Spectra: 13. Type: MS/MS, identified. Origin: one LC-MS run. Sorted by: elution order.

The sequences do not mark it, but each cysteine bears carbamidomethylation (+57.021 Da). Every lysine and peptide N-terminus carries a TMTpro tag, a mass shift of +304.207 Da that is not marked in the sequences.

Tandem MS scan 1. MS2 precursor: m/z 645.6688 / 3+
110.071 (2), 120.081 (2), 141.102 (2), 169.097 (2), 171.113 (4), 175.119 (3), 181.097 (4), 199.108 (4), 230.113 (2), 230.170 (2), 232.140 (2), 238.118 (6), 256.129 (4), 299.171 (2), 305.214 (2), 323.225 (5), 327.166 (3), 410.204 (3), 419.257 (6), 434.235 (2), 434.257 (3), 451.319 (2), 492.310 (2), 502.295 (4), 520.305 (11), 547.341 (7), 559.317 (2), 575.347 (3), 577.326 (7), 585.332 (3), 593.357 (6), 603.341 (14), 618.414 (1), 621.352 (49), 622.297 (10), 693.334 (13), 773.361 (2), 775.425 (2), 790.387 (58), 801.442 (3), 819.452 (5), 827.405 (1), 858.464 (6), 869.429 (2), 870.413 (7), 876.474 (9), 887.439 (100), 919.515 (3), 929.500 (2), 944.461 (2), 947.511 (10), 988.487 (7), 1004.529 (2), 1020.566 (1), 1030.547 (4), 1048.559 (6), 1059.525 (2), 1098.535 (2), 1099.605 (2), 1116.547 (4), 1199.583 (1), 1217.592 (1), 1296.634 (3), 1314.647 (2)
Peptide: NTTPTGATPPAGMASTR, very high
Formula: C74[13C]7H136N22[15N]2O28S
Share of listed intensity explained: 87%
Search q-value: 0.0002
Taxon: Rattus norvegicus
Annotated peaks: 141.102 internal PA-CO; 169.097 internal PA; 171.113 internal TP-CO; 175.119 y1; 181.097 internal TP-H2O; 199.108 internal TP; 230.113 internal TGA; 238.118 internal PTG-H2O; 256.129 internal PTG; 305.214 cleaved tag; 327.166 internal PTGA; 419.257 b1; 434.235 y4; 492.310 a2; 502.295 b2-H2O; 520.305 b2; 593.357 a3; 603.341 b3-H2O; 621.352 b3; 622.297 y6; 693.334 y7; 773.361 y8-NH3; 790.387 y8; 801.442 b5-H2O; 819.452 b5; 858.464 b6-H2O; 869.429 y9-H2O; 870.413 y9-NH3; 876.474 b6; 887.439 y9; 919.515 a7; 929.500 b7-H2O; 947.511 b7; 988.487 y10; 1020.566 a8; 1030.547 b8-H2O; 1048.559 b8; 1059.525 y11; 1098.535 y12-H2O; 1116.547 y12; 1199.583 y13-H2O; 1217.592 y13; 1296.634 y14-H2O; 1314.647 y14

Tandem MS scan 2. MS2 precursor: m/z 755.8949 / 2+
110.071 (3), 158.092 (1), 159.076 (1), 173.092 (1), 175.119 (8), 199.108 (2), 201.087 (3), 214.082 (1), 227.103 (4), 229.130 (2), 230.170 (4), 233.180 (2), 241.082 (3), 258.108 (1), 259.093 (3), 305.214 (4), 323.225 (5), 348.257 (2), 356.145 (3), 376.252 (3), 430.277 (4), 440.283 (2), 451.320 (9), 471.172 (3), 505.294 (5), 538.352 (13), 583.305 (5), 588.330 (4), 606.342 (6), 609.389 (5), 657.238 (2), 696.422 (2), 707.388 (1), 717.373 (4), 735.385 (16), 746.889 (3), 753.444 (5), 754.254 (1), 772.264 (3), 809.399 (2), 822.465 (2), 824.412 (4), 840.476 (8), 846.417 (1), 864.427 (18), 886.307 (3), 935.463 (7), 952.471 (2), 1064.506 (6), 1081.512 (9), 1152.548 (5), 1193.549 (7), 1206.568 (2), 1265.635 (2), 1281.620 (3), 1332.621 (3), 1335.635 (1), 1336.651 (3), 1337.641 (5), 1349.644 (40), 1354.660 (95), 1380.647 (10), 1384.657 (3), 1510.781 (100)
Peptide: MLGWCEAIAR, high
Formula: C60[13C]7H108N16[15N]2O17S2
Share of listed intensity explained: 28%
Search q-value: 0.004
Taxon: Rattus norvegicus
Annotated peaks: 158.092 y1-NH3; 175.119 y1; 229.130 y2-NH3; 305.214 cleaved tag; 430.277 y4; 746.889 parent-H2O 2+; 952.471 b5; 1081.512 b6; 1152.548 b7; 1265.635 b8; 1510.781 parent

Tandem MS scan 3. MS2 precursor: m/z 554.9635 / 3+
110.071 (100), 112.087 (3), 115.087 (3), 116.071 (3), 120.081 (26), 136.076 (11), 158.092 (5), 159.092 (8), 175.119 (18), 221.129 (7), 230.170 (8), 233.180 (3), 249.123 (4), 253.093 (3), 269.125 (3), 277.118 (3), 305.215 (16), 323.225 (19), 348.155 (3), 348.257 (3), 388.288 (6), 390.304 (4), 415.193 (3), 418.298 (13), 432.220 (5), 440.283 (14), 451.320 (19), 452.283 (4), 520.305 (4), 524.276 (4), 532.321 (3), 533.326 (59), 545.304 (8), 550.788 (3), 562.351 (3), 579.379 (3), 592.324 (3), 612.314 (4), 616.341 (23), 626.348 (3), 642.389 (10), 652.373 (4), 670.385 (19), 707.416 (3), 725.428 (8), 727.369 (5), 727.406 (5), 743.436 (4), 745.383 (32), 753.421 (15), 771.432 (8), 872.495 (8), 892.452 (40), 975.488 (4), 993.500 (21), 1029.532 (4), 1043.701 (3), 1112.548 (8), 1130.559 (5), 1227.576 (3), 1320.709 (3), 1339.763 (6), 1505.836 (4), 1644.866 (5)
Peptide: LDHTFEALQER, very high
Formula: C67[13C]7H116N18[15N]2O23
Share of listed intensity explained: 74%
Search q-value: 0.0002
Taxon: Rattus norvegicus
Annotated peaks: 110.071 H immonium; 112.087 R-NH3 immonium; 120.081 F immonium; 158.092 y1-NH3; 175.119 y1; 221.129 internal TF-CO; 249.123 internal TF; 253.093 internal DH; 277.118 internal FE; 305.215 cleaved tag; 348.155 internal FEA; 390.304 a1; 415.193 y3-NH3; 418.298 b1; 432.220 y3; 524.276 b6 2+; 533.326 b2; 545.304 y4; 550.788 b7-H2O 2+; 616.341 y5; 642.389 a3; 652.373 b3-H2O; 670.385 b3; 727.369 y6-H2O; 743.436 a4; 745.383 y6; 753.421 b4-H2O; 771.432 b4; 892.452 y7; 975.488 y8-H2O; 993.500 y8; 1029.532 b6-H2O; 1112.548 y9-H2O; 1130.559 y9; 1227.576 y10-H2O

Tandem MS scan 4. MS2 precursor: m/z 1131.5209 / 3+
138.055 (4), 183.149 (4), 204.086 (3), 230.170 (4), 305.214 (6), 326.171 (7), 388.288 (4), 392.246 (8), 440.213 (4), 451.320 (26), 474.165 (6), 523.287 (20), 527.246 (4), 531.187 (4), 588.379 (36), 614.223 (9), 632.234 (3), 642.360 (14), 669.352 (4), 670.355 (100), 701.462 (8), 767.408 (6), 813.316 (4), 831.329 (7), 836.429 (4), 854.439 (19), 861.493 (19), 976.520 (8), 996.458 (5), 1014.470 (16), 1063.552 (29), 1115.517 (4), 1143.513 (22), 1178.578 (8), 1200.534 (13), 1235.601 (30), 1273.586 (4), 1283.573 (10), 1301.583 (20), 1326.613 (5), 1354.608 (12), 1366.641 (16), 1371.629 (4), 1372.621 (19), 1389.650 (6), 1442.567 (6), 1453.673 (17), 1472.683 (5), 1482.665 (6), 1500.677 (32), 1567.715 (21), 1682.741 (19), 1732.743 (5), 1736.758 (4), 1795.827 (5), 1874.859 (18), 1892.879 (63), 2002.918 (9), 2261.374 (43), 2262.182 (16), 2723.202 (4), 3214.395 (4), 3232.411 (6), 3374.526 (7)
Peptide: SMFPSCEGTAQPLDNSMGDSDCLHK, very high
Formula: C128[13C]14H224N34[15N]4O49S4
Share of listed intensity explained: 83%
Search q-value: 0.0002
Taxon: Rattus norvegicus
Annotated peaks: 305.214 cleaved tag; 326.171 internal PLD; 392.246 b1; 440.213 internal PLDN; 451.320 y1; 474.165 internal PSCE; 523.287 b2; 527.246 internal PLDNS; 531.187 internal PSCEG; 588.379 y2; 632.234 internal PSCEGT; 642.360 a3; 670.355 b3; 701.462 y3; 767.408 b4; 836.429 b5-H2O; 854.439 b5; 861.493 y4; 976.520 y5; 996.458 b6-H2O; 1014.470 b6; 1063.552 y6; 1115.517 a7; 1143.513 b7; 1178.578 y7; 1200.534 b8; 1235.601 y8; 1273.586 a9; 1283.573 b9-H2O; 1301.583 b9; 1354.608 b10-H2O; 1366.641 y9; 1372.621 b10; 1453.673 y10; 1472.683 a11; 1482.665 b11-H2O; 1500.677 b11; 1567.715 y11; 1682.741 y12; 1795.827 y13; 1874.859 y14-H2O; 1892.879 y14; 2002.918 y15-H2O; 2723.202 y22

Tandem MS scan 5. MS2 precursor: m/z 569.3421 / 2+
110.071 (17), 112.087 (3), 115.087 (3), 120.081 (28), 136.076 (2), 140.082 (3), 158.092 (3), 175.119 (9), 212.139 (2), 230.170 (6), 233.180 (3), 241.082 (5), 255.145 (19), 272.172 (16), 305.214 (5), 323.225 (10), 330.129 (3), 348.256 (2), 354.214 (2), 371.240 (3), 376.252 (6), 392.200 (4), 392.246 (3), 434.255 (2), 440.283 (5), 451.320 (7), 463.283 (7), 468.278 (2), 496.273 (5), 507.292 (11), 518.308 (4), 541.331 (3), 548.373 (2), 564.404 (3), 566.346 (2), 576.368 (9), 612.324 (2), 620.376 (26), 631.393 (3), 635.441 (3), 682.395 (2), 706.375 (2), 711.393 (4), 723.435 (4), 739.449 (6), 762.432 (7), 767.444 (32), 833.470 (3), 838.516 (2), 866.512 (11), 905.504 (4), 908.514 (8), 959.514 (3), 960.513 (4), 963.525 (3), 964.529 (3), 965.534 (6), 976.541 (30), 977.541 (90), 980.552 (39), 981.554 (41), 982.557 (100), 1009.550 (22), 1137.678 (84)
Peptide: AMLFVPR, very high
Formula: C47[13C]7H89N11[15N]2O11S
Share of listed intensity explained: 37%
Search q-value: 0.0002
Taxon: Rattus norvegicus
Annotated peaks: 112.087 R-NH3 immonium; 120.081 F immonium; 158.092 y1-NH3; 175.119 y1; 255.145 y2-NH3; 272.172 y2; 305.214 cleaved tag; 348.256 a1; 354.214 y3-NH3; 371.240 y3; 376.252 b1; 392.200 internal MLF; 507.292 b2; 518.308 y4; 620.376 b3; 631.393 y5; 739.449 a4; 762.432 y6; 767.444 b4; 838.516 a5; 866.512 b5; 1137.678 parent

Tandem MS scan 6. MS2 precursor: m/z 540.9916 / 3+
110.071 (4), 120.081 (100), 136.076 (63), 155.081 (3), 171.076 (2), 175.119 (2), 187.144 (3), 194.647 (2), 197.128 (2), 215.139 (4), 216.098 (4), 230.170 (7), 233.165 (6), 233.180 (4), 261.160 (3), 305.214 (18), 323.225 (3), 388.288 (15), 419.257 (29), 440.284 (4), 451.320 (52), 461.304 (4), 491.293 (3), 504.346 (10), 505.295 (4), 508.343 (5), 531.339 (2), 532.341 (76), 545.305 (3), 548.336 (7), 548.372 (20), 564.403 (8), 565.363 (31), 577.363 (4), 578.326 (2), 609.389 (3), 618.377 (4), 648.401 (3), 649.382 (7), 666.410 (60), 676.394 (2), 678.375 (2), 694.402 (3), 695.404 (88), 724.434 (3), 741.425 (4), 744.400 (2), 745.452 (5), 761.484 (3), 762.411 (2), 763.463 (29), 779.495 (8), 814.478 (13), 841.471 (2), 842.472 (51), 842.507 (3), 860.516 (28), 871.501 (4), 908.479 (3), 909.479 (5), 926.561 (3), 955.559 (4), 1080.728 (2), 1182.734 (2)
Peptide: NLYFLTNK, very high
Formula: C64[13C]14H123N13[15N]4O19
Share of listed intensity explained: 76%
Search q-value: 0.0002
Taxon: Rattus norvegicus
Annotated peaks: 120.081 F immonium; 136.076 Y immonium; 187.144 internal LT-CO; 197.128 internal LT-H2O; 215.139 internal LT; 216.098 internal TN; 233.165 internal FL-CO; 261.160 internal FL; 305.214 cleaved tag; 419.257 b1; 451.320 y1; 504.346 a2; 532.341 b2; 548.336 y2-NH3; 565.363 y2; 648.401 y3-H2O; 649.382 y3-NH3; 666.410 y3; 678.375 b3-NH3; 695.404 b3; 761.484 y4-H2O; 779.495 y4; 814.478 a4; 842.472 b4; 926.561 y5; 955.559 b5

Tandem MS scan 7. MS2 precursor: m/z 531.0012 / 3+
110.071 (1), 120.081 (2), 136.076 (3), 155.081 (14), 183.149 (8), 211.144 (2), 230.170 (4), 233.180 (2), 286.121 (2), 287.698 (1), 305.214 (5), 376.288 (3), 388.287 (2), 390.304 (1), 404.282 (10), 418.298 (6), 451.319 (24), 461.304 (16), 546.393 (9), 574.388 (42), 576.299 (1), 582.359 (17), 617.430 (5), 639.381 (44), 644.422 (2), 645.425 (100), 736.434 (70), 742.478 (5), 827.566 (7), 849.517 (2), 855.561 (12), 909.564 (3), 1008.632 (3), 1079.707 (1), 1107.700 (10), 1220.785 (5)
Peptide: VGLAPLPGMK, very high
Formula: C61[13C]14H129N13[15N]4O17S
Share of listed intensity explained: 90%
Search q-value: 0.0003
Taxon: Rattus norvegicus
Annotated peaks: 155.081 internal PG; 183.149 internal PL-CO; 211.144 internal PL; 286.121 internal PGM; 305.214 cleaved tag; 376.288 a1; 404.282 b1; 451.319 y1; 461.304 b2; 546.393 a3; 574.388 b3; 582.359 y2; 617.430 a4; 639.381 y3; 645.425 b4; 736.434 y4; 742.478 b5; 827.566 a6; 849.517 y5; 855.561 b6

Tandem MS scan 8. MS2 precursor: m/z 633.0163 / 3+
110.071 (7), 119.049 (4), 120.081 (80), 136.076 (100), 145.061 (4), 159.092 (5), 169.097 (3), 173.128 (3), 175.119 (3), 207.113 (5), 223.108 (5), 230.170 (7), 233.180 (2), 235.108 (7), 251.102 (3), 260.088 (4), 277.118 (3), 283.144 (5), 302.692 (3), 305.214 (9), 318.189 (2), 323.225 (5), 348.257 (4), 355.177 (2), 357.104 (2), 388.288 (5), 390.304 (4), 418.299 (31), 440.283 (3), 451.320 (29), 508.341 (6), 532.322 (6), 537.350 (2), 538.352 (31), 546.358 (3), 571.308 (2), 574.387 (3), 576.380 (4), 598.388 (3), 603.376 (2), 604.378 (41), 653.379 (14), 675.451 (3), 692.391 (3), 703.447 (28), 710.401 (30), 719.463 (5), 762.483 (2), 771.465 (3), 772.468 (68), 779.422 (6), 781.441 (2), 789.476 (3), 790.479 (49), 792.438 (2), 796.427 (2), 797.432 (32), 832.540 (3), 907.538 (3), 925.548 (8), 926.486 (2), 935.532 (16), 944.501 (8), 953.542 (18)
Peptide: LWVSYFSGDSK, very high
Formula: C77[13C]14H135N15[15N]4O24
Share of listed intensity explained: 85%
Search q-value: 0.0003
Taxon: Rattus norvegicus
Annotated peaks: 120.081 F immonium; 136.076 Y immonium; 145.061 internal SG; 159.092 W immonium; 207.113 internal FS-CO; 223.108 internal SY-CO; 235.108 internal FS; 251.102 internal SY; 260.088 internal SGD; 305.214 cleaved tag; 318.189 y3-H2O 2+; 390.304 a1; 418.299 b1; 451.320 y1; 538.352 y2; 576.380 a2; 604.378 b2; 653.379 y3; 675.451 a3; 692.391 y4-H2O; 703.447 b3; 710.401 y4; 762.483 a4; 772.468 b4-H2O; 779.422 y5-H2O; 790.479 b4; 797.432 y5; 925.548 a5; 926.486 y6-H2O; 935.532 b5-H2O; 944.501 y6; 953.542 b5

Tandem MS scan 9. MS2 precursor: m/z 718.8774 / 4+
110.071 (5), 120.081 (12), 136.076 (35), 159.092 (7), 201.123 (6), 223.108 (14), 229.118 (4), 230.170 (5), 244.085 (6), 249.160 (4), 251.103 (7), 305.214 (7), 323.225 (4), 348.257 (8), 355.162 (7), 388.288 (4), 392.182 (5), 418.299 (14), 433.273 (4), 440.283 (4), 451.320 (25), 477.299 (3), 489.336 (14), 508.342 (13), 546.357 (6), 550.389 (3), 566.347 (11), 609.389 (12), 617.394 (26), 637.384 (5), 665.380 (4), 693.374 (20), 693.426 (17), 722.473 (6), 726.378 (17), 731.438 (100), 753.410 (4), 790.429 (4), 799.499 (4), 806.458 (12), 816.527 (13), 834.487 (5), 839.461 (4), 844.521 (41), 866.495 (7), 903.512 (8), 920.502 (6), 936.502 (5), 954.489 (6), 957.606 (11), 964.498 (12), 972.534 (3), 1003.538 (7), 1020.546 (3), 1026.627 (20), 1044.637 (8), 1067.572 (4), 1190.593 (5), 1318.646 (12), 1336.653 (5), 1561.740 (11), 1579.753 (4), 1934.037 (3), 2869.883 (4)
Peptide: ATSELNTAEDWGLILDICDK, very high
Formula: C113[13C]14H204N26[15N]4O42S
Share of listed intensity explained: 26%
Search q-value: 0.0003
Taxon: Rattus norvegicus
Annotated peaks: 159.092 W immonium; 305.214 cleaved tag; 348.257 a1; 451.320 y1; 477.299 b2; 566.347 y2; 665.380 a4; 693.374 b4; 726.378 y3; 806.458 b5; 839.461 y4; 920.502 b6; 954.489 y5; 1003.538 b7-H2O; 1067.572 y6; 1318.646 b10-H2O; 1336.653 b10; 1561.740 b12-H2O; 1579.753 b12

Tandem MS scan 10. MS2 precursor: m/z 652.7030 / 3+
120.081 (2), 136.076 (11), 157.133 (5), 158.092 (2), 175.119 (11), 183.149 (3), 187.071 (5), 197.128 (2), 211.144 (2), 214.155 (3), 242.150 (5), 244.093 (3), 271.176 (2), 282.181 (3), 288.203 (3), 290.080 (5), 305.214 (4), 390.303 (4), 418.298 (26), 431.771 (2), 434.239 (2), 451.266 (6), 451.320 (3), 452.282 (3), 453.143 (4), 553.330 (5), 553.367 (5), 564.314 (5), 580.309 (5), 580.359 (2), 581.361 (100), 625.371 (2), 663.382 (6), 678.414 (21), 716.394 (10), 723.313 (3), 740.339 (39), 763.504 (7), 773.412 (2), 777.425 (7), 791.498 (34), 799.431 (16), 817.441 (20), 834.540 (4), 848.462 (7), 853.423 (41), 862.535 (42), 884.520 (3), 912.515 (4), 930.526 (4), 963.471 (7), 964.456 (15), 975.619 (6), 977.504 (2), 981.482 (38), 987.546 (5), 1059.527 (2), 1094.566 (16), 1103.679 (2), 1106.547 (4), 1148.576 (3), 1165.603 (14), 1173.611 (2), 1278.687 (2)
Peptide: LYPLAIQICEYLR, very high
Formula: C85[13C]7H147N19[15N]2O23S
Share of listed intensity explained: 79%
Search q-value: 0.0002
Taxon: Rattus norvegicus
Annotated peaks: 136.076 Y immonium; 158.092 y1-NH3; 175.119 y1; 183.149 internal PL-CO; 211.144 internal PL; 214.155 internal IQ-CO; 242.150 internal IQ; 271.176 y2-NH3; 282.181 internal PLA; 288.203 y2; 290.080 internal CE; 305.214 cleaved tag; 390.303 a1; 418.298 b1; 434.239 y3-NH3; 451.266 y3; 453.143 internal CEY; 553.367 a2; 580.309 y4; 581.361 b2; 678.414 b3; 723.313 y5-NH3; 740.339 y5; 763.504 a4; 791.498 b4; 834.540 a5; 853.423 y6; 862.535 b5; 963.471 y7-H2O; 964.456 y7-NH3; 975.619 b6; 981.482 y7; 1094.566 y8; 1103.679 b7; 1148.576 y9-NH3; 1165.603 y9; 1278.687 y10

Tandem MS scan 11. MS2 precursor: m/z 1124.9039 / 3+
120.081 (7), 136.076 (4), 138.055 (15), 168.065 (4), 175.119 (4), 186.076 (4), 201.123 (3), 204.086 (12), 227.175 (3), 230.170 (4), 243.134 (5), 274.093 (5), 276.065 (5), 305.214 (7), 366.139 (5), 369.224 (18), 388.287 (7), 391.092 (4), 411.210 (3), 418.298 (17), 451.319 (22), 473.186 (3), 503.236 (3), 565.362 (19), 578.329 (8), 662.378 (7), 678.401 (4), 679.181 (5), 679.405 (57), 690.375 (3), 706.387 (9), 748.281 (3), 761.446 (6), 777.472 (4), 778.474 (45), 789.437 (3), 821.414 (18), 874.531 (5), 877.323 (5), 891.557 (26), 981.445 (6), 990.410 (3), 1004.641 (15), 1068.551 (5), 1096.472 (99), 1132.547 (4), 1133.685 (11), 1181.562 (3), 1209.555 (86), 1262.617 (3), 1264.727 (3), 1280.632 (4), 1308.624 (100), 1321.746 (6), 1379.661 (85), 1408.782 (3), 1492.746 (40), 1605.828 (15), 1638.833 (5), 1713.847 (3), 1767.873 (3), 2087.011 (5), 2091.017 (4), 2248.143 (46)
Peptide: ICQDCDLVALLEDDSGMELLVNNK, very high
Formula: C130[13C]14H240N32[15N]4O49S3
Share of listed intensity explained: 79%
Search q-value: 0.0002
Taxon: Rattus norvegicus
Annotated peaks: 227.175 internal LL; 243.134 internal LE; 276.065 internal DC; 305.214 cleaved tag; 391.092 internal DCD; 418.298 b1; 451.319 y1; 473.186 internal LEDD; 565.362 y2; 578.329 b2; 662.378 y3-NH3; 679.405 y3; 706.387 b3; 761.446 y4-NH3; 778.474 y4; 821.414 b4; 874.531 y5-NH3; 891.557 y5; 981.445 b5; 1004.641 y6; 1096.472 b6; 1133.685 y7; 1181.562 a7; 1209.555 b7; 1264.727 y8; 1280.632 a8; 1308.624 b8; 1321.746 y9; 1379.661 b9; 1408.782 y10; 1492.746 b10; 1605.828 b11; 1638.833 y12; 1767.873 y13

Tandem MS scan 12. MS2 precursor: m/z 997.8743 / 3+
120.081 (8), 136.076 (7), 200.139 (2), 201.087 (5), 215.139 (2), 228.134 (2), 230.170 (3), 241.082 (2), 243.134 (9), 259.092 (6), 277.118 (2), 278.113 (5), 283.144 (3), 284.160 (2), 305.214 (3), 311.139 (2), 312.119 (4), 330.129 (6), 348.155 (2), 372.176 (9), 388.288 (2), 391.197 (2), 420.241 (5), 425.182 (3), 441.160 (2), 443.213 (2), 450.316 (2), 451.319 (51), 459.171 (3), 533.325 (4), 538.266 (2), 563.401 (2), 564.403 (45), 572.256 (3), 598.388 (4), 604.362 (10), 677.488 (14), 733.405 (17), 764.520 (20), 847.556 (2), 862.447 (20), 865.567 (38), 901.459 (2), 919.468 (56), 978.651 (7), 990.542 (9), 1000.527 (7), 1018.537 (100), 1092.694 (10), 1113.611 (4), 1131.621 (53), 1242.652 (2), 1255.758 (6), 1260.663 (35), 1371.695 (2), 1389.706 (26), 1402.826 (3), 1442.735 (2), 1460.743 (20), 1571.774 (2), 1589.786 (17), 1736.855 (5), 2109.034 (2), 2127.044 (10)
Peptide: DLAEEGVLEEAEFYNITSLIK, very high
Formula: C123[13C]14H217N25[15N]4O44
Share of listed intensity explained: 97%
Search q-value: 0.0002
Taxon: Rattus norvegicus
Annotated peaks: 120.081 F immonium; 136.076 Y immonium; 200.139 internal NI-CO; 201.087 internal AE; 215.139 internal IT; 228.134 internal NI; 241.082 internal EE-H2O; 243.134 internal LE; 259.092 internal EE; 277.118 internal EF; 278.113 internal YN; 283.144 internal FY-CO; 305.214 cleaved tag; 311.139 internal FY; 312.119 internal AEE-H2O; 330.129 internal AEE; 348.155 internal AEF; 372.176 internal LEE; 391.197 internal YNI; 420.241 b1; 425.182 internal FYN; 443.213 internal LAEE; 451.319 y1; 459.171 internal EEAE; 533.325 b2; 538.266 internal FYNI; 564.403 y2; 604.362 b3; 677.488 y3; 733.405 b4; 764.520 y4; 847.556 y5-H2O; 862.447 b5; 865.567 y5; 901.459 b6-H2O; 919.468 b6; 978.651 y6; 990.542 a7; 1000.527 b7-H2O; 1018.537 b7; 1092.694 y7; 1113.611 b8-H2O; 1131.621 b8; 1242.652 b9-H2O; 1255.758 y8; 1260.663 b9; 1371.695 b10-H2O; 1389.706 b10; 1402.826 y9; 1442.735 b11-H2O; 1460.743 b11; 1571.774 b12-H2O; 1589.786 b12; 1736.855 b13; 2109.034 b16-H2O; 2127.044 b16

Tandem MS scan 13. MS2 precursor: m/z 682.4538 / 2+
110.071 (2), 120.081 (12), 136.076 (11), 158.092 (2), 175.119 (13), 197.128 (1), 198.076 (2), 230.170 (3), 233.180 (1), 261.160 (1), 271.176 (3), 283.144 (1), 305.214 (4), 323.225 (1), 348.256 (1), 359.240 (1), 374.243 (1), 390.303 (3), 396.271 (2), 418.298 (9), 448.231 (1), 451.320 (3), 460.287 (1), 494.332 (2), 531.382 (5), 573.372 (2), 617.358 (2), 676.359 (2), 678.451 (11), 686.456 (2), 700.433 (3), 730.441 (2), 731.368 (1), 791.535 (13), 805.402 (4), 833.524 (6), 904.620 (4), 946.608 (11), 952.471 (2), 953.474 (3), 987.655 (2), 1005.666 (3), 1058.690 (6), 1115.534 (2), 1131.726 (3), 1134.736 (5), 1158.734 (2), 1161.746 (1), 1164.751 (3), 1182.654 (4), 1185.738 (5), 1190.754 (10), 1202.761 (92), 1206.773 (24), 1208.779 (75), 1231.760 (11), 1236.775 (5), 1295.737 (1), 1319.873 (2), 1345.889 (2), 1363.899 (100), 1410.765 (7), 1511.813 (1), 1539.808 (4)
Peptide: LLFLLTALR, very high
Formula: C60[13C]7H115N13[15N]2O14
Share of listed intensity explained: 41%
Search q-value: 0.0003
Taxon: Rattus norvegicus
Annotated peaks: 120.081 F immonium; 158.092 y1-NH3; 175.119 y1; 271.176 y2-NH3; 305.214 cleaved tag; 359.240 y3; 374.243 internal LFL; 390.303 a1; 418.298 b1; 460.287 y4; 531.382 b2; 573.372 y5; 678.451 b3; 686.456 y6; 791.535 b4; 833.524 y7; 904.620 b5; 946.608 y8; 987.655 b6-H2O; 1005.666 b6; 1058.690 b7-H2O; 1363.899 parent

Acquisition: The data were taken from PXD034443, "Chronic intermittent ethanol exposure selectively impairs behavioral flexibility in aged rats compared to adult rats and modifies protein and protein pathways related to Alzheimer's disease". This sample is of Rattus norvegicus origin. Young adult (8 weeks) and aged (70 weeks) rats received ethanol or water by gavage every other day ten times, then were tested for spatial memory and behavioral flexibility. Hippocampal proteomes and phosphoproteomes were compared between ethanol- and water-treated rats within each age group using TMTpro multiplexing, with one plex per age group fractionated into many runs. Sample conditions: material: hippocampus; time: young adult (8 weeks old at start); tmt mix: ethanol gavage and water gavage rats; fraction: 21. Digestion enzyme: trypsin. Instrument: Q Exactive HF.